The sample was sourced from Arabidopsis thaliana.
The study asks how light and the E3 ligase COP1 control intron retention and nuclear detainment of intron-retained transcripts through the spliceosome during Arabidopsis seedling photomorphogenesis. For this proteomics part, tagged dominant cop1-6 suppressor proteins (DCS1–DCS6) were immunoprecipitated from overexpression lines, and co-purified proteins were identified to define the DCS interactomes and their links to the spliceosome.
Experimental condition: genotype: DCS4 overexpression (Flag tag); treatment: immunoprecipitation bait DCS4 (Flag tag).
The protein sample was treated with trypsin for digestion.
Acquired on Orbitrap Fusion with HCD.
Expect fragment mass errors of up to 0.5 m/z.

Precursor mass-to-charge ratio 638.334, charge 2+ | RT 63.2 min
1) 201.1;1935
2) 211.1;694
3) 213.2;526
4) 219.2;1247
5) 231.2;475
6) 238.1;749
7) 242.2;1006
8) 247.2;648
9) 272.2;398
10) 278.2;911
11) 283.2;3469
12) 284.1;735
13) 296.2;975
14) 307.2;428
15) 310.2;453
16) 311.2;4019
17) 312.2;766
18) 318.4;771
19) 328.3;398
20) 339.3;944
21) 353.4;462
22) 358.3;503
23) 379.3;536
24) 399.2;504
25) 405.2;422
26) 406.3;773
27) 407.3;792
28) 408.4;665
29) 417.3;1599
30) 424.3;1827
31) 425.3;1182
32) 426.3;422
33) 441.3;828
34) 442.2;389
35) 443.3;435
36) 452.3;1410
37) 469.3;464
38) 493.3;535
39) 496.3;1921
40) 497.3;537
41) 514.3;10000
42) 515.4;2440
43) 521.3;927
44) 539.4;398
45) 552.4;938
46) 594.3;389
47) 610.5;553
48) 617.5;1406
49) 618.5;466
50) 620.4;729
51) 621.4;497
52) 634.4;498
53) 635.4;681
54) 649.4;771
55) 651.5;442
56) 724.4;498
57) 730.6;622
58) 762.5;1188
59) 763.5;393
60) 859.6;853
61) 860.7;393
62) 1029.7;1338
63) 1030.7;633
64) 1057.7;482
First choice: FYLQPLPPTEA 99%
Theoretical neutral mass: 1274.6547 Da; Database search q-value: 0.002
Peaks accounted for: 201.1 [y2-H2O]; 219.2 [y2]; 283.2 [a2]; 311.2 [b2]; 399.2 [y4-H2O]; 406.3 [b3-H2O]; 417.3 [y4]; 424.3 [b3]; 496.3 [y5-H2O]; 497.3 [y5-H2O M+1]; 514.3 [y5]; 515.4 [y5 M+1]; 552.4 [b4]; 649.4 [b5]; 724.4 [y7]; 762.5 [b6]; 763.5 [b6 M+1]; 859.6 [b7]; 860.7 [b7 M+1]; 1057.7 [b9]